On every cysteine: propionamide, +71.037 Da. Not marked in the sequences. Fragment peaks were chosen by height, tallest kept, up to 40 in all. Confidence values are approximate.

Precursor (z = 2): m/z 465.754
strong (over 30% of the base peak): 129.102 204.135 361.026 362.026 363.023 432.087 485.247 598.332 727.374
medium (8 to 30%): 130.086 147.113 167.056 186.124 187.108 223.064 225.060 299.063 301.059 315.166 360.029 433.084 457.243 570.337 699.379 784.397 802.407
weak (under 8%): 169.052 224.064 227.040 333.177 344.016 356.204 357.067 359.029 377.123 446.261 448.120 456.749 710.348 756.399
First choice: RAQELEGK - almost certain, 99%
Modifications: none | Molecular formula: C38H67N13O14 | Intensity explained: 51% | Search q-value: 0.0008 | Residues the ladder does not order: R1-Q3
Ions assigned: 147.11 y1 | 204.14 y2 | 333.18 y3 | 446.26 y4 | 356.20 b3 | 485.25 b4 | 598.33 b5 | 727.37 b6 | 784.40 b7 | 129.10 y1-H2O | 130.09 y1-NH3 | 186.12 y2-H2O | 187.11 y2-NH3 | 315.17 y3-H2O | 710.35 b6-NH3 | 570.34 a5 | 699.38 a6 | 756.40 a7 | 456.75 prec-H2O++ | 457.24 prec-NH3++

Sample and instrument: Sample: Homo sapiens. Sample details: strain: LX-2; material: cell lysate; treatment: TGF-β1. The protease here was trypsin. MS2 spectra: HCD, acquired on Q Exactive.